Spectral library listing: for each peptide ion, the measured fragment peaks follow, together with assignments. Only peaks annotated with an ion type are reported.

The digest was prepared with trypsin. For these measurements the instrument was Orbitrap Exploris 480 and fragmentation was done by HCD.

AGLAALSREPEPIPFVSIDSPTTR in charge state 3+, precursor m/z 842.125
-----
120.082   0.067 [immonium F]
175.120   0.054 [y1]
183.151   0.108 [int PI-CO]
211.145   0.064 [int PI]
217.135   0.360 [int PF-CO]
227.106   0.051 [int EP]
242.151   0.169 [b3]
245.130   0.430 [int PF]
285.195   0.047 [a4]
313.191   0.110 [b4]
324.158   0.077 [int PEP]
344.199   0.192 [int PFV]
356.233   0.057 [a5]
384.228   0.125 [b5]
431.235   0.052 [int PFVS]
474.272   0.084 [y4]
497.312   0.070 [b6]
548.298   0.073 [b11++]
561.303   0.426 [y5]
596.823   0.127 [b12++]
597.323   0.130 [b12++ isotope]
610.323   0.615 [y11++]
676.329   0.415 [y6]
740.442   0.077 [b8]
789.410   0.199 [y7]
869.483   0.194 [b9]
876.447   0.799 [y8]
975.518   0.479 [y9]
1014.537   0.081 [y18++]
1071.065   0.082 [y19++]
1071.576   0.136 [y19++ isotope]
1095.585   0.504 [b11]
1106.593   0.079 [y20++]
1122.587   0.173 [y10]
1142.110   0.055 [y21++]
1142.614   0.095 [y21++ isotope]
1219.639   1.000 [y11]
1277.731   0.344 [a13]
1305.725   0.900 [b13]
1429.778   0.045 [y13]
-----
ID confidence: almost certain

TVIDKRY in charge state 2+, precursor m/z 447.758
-----
136.077   0.035 [immonium Y]
173.129   1.000 [a2]
183.113   0.013 [b2-H2O]
201.124   0.275 [b2]
285.206   0.018 [int KR]
314.207   0.010 [b3]
338.183   0.016 [y2]
347.699   0.200 [y5++]
397.234   0.095 [y6++]
438.751   0.034 [precursor-H2O++]
466.279   0.574 [y3]
513.315   0.019 [int IDKR]
564.282   0.012 [y4-NH3]
581.306   0.306 [y4]
677.368   0.026 [y5-NH3]
694.391   0.806 [y5]
793.460   0.036 [y6]
-----
ID confidence: almost certain

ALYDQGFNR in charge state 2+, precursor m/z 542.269
-----
101.072   0.058 [immonium Q]
136.076   0.934 [immonium Y]
157.134   0.915 [a2]
175.120   0.109 [y1]
185.129   0.355 [b2]
249.163   0.079 [int LY-CO]
251.104   0.064 [int YD-CO]
272.137   0.044 [y2-NH3]
277.157   0.025 [int LY]
279.099   0.121 [int YD]
289.163   0.054 [y2]
311.161   0.028 [y5++]
348.194   0.034 [b3]
392.184   0.028 [int LYD]
407.160   0.026 [int YDQ]
436.234   0.068 [y3]
441.695   0.031 [y7-NH3++]
450.205   0.054 [y7++]
493.254   0.446 [y4]
604.288   0.211 [y5-NH3]
621.313   0.609 [y5]
719.318   0.087 [y6-NH3]
736.341   0.786 [y6]
881.396   0.024 [y7-H2O]
882.387   0.057 [y7-NH3]
899.406   1.000 [y7]
-----
ID confidence: almost certain

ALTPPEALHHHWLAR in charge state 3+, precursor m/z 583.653
-----
110.072   0.273 [immonium H]
157.135   0.378 [a2]
175.120   0.242 [y1]
185.130   0.368 [b2]
488.596   0.677 [y12+++]
535.292   0.088 [y8++]
545.328   0.182 [y4]
635.329   0.128 [y10++]
682.387   0.286 [y5]
683.865   0.975 [y11++]
732.391   1.000 [y12++]
782.921   0.194 [y13++]
819.452   0.168 [y6]
956.509   0.194 [y7]
-----
ID confidence: almost certain

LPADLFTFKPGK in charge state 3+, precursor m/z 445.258
-----
120.081   0.709 [immonium F]
129.103   0.459 [y1-H2O]
130.087   0.050 [y1-NH3]
141.103   0.236 [int PA-CO]
147.114   0.092 [y1]
159.078   0.046 [int AD-CO]
169.098   0.235 [int PA]
183.151   0.127 [a2]
187.074   0.057 [int AD]
201.125   0.086 [int DL-CO]
204.136   0.111 [y2]
211.146   0.067 [b2]
229.121   0.047 [int DL]
276.174   0.134 [int FK]
283.179   0.088 [y3-H2O]
284.126   0.552 [int PAD]
284.164   0.056 [y3-NH3]
288.681   0.067 [y5++]
300.158   0.135 [int ADL]
301.189   0.783 [y3]
339.206   0.096 [y6++]
369.215   0.231 [a4]
397.210   0.435 [b4]
407.563   1.000 [y11+++]
412.741   0.092 [y7++]
429.284   0.222 [y4]
469.282   0.098 [y8++]
474.271   0.041 [int TFKP]
482.303   0.048 [a5]
510.296   0.090 [b5]
524.290   0.042 [int FTFK]
526.796   0.107 [y9++]
562.315   0.237 [y10++]
576.355   0.321 [y5]
601.834   0.070 [y11-H2O++]
602.336   0.071 [y11-H2O++ isotope]
610.838   0.277 [y11++]
677.402   0.579 [y6]
806.464   0.046 [y7-H2O]
824.470   0.411 [y7]
937.560   0.054 [y8]
1052.584   0.143 [y9]
1123.614   0.109 [y10]
-----
ID confidence: almost certain